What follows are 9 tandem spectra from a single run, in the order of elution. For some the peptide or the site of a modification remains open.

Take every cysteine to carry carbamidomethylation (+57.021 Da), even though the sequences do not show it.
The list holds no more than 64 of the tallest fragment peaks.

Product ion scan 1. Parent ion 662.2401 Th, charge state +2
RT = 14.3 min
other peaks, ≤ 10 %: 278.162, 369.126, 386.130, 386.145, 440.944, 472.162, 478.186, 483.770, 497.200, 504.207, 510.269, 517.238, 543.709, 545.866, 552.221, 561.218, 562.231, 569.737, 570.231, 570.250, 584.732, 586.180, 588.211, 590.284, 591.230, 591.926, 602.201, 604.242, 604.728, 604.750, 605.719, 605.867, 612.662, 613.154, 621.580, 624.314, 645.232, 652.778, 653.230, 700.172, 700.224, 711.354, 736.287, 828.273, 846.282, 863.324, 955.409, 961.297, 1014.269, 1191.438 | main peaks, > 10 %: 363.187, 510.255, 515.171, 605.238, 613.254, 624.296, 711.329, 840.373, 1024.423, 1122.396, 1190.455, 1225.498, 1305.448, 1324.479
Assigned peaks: 363.187 -> y3 +SEK | 510.255 -> y4 +F | 624.296 -> y5 +N | 711.329 -> y6 +S | 840.373 -> y7 +E | 955.409 -> y8 +D | 1122.396 -> y9 +S(+79.97) | 613.154 -> b5 | 700.172 -> b6 +S | 961.297 -> b8 +NF | 1024.423 -> y9-H3PO4 | 569.737 -> y10-H3PO4^2 | 386.130 -> b4-H3PO4 | 515.171 -> b5-H3PO4 | 602.201 -> b6-H3PO4 | 863.324 -> b8-H3PO4 | 613.254 -> p-H3PO4^2 | 653.230 -> p-H2O^2
Assignment: SNS(+79.97)DESNFSEK, 0.99
Protein match: B-cell lymphoma/leukemia 10 (BCL10, O95999)
Location: 136-146

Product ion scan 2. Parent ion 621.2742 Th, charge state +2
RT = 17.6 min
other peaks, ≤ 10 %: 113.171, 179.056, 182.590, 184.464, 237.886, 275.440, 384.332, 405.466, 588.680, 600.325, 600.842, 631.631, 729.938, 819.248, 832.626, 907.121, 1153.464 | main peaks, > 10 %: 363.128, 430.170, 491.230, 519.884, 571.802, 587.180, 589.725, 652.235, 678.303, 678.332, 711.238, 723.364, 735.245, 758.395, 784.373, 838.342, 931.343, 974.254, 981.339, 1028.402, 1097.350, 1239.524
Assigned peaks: 491.230 -> y4 | 784.373 -> y7 +HGV | 838.342 -> b7 | 430.170 -> a3
Assignment: LTY(+79.97)HGVSPCK, 0.85 or other, 0.15
Protein match: E3 ubiquitin-protein ligase RNF14 (RNF14, Q9UBS8)
Location: 342-351

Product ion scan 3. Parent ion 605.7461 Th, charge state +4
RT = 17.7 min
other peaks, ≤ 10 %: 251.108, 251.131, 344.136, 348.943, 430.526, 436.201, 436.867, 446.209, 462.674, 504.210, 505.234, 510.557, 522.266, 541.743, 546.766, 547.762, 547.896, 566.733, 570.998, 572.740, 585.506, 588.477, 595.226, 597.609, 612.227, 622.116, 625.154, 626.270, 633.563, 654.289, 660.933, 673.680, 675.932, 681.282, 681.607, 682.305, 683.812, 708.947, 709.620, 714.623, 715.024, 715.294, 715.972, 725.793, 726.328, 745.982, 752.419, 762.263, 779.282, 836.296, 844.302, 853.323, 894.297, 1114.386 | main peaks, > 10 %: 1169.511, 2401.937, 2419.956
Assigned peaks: 522.266 -> y4 | 541.743 -> y9^2 | 1169.511 -> y10 +S | 436.201 -> y11^3 +H | 682.305 -> y12^2 +G | 547.896 -> y14^3 +DY | 654.289 -> y16^3 +YR | 779.282 -> b5 | 894.297 -> b6 +D | 1114.386 -> b8 +YG | 595.226 -> b14^3 | 633.563 -> b15^3 +D | 505.234 -> y4-NH3 | 446.209 -> y7-NH3^2 | 762.263 -> b5-NH3 | 2419.956 -> p
Assignment: DY(+79.97)TYRDYGHSSSRDDYPSR, 0.60 or DYTY(+79.97)RDYGHSSSRDDYPSR, 0.35

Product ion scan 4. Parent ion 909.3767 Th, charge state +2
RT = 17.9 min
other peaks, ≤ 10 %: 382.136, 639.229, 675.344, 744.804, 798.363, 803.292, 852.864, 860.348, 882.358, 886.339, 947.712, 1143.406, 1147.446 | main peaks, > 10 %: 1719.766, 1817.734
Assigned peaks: 675.344 -> y5 | 382.136 -> b3 +TLS(+79.97) | 1143.406 -> b10 | 1817.734 -> p
Assignment: TLS(+79.97)TSDDVEDRENEK, 0.30 or T(+79.97)LSTSDDVEDRENEK, 0.20 or TLSTS(+79.97)DDVEDRENEK, 0.05 or other, 0.45

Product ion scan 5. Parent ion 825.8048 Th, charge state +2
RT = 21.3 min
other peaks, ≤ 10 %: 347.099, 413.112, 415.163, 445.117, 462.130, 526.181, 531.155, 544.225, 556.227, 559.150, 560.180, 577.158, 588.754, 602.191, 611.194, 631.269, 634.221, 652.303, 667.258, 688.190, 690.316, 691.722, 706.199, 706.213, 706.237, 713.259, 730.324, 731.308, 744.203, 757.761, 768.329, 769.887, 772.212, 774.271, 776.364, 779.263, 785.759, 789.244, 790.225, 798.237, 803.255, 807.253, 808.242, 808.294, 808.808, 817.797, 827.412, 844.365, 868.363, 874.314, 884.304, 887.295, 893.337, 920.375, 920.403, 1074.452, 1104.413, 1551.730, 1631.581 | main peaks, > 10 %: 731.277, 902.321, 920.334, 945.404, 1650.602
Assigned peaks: 634.221 -> y4 | 731.277 -> y5 +P | 844.365 -> y6 +I | 945.404 -> y7 +T | 1074.452 -> y8 +E | 347.099 -> b3 +CGE | 462.130 -> b4 +D | 577.158 -> b5 +D | 706.199 -> b6 +E | 807.253 -> b7 +T | 920.334 -> b8 +I | 1104.413 -> b10 +PS | 713.259 -> y5-H2O | 559.150 -> b5-H2O | 688.190 -> b6-H2O | 789.244 -> b7-H2O | 902.321 -> b8-H2O | 1650.602 -> p
Assignment: CGEDDETIPSEY(+79.97)R, 0.99
Protein match: Calpastatin (CAST, P20810)
Location: 328-340

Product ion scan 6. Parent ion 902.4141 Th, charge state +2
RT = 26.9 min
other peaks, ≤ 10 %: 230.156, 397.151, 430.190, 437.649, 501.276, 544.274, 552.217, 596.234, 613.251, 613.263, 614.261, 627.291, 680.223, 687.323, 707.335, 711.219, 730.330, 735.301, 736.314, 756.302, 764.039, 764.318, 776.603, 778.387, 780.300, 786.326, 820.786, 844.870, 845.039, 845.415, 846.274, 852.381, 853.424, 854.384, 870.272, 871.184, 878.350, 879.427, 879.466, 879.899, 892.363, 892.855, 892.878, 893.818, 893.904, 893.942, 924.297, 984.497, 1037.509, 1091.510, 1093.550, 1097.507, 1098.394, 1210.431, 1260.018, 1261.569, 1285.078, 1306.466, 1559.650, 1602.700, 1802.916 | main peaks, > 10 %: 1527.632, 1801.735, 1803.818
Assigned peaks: 544.274 -> y6 | 707.335 -> y7 +Y | 1097.507 -> b10 | 430.190 -> y5-NH3 | 853.424 -> p-H3PO4^2 | 893.904 -> p-NH3^2 | 1803.818 -> p
Assignment: KTSAS(+79.97)DVTNIYPGDAGK, 0.20 or KTS(+79.97)ASDVTNIYPGDAGK, 0.15 or KT(+79.97)SASDVTNIYPGDAGK, 0.10 or KTSASDVT(+79.97)NIYPGDAGK, 0.05 or other, 0.50

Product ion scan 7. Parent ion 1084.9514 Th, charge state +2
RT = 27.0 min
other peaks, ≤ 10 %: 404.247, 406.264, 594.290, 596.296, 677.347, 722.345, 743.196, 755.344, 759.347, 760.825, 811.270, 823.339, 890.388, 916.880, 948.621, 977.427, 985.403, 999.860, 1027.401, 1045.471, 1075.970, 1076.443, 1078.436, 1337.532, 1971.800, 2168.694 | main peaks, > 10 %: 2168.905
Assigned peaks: 404.247 -> y4 | 985.403 -> y17^2 | 890.388 -> b8 | 977.427 -> b9 +S | 1075.970 -> p-H2O^2 | 1076.443 -> p-NH3^2 | 2168.905 -> p
Assignment: AQTQEFQGSEDY(+79.97)ETALSGK, 0.30 or AQTQEFQGSEDYET(+79.97)ALSGK, 0.20 or AQTQEFQGSEDYETALS(+79.97)GK, 0.05 or other, 0.45

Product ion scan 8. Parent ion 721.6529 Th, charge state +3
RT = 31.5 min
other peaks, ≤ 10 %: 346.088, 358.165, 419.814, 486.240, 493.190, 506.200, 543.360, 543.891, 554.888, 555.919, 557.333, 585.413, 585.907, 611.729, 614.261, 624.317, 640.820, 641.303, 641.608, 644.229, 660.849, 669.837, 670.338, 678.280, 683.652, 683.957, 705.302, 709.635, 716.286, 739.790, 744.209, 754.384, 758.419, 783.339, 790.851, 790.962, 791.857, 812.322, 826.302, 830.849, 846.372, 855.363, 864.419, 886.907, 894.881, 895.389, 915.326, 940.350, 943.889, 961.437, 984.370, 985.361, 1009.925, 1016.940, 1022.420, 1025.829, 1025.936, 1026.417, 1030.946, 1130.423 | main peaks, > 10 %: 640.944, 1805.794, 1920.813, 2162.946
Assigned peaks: 754.384 -> y6 | 640.820 -> y10^2 | 790.851 -> y12^2 +Y(+79.97)G | 1805.794 -> y14 +PQ | 1920.813 -> y15 +D | 640.944 -> y15^3 | 683.957 -> y16^3 +E | 358.165 -> b3 +IED | 826.302 -> b6 +PQY(+79.97) | 984.370 -> b8 +GT | 846.372 -> y13-NH3^2 | 894.881 -> y14-NH3^2 | 1130.423 -> b9-NH3 | 2162.946 -> p | 895.389 -> y14-NH3^2 M+1
Assignment: IEDPQY(+79.97)GTYYVDHLNQK, 0.90
Protein match: Membrane-associated guanylate kinase, WW and PDZ domain-containing protein 3 (MAGI3, Q5TCQ9)
Location: 348-364

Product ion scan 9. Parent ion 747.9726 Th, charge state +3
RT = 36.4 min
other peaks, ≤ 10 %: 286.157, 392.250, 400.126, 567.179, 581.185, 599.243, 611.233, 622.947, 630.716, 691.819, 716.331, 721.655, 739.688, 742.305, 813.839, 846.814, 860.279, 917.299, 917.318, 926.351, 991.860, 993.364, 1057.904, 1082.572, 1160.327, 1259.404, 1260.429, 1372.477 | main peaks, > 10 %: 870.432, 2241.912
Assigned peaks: 870.432 -> y7 | 1082.572 -> y9 +VL | 691.819 -> y11^2 +GY(+79.97) | 860.279 -> b6 | 917.299 -> b7 +G | 1160.327 -> b8 +Y(+79.97) | 1259.404 -> b9 +V | 1372.477 -> b10 +L | 991.860 -> b15^2 | 599.243 -> b5-H2O | 742.305 -> p-NH3^3 | 2241.912 -> p | 400.126 -> internal GY(+79.97)V
Assignment: REDESY(+79.97)GY(+79.97)VLPNHMMLK, 0.75 or REDES(+79.97)YGY(+79.97)VLPNHMMLK, 0.10
Protein match: Exosome complex component 10 (EXOSC10, Q01780)
Location: 523-539

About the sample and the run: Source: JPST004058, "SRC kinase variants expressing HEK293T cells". In terms of species, the sample is from Homo sapiens. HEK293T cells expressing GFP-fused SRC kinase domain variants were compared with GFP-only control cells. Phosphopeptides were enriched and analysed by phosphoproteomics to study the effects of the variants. Sample details: strain: HEK293T; material: cell lysate; extract: TiO2 phosphopeptide enrichment. Cleavage enzyme: trypsin.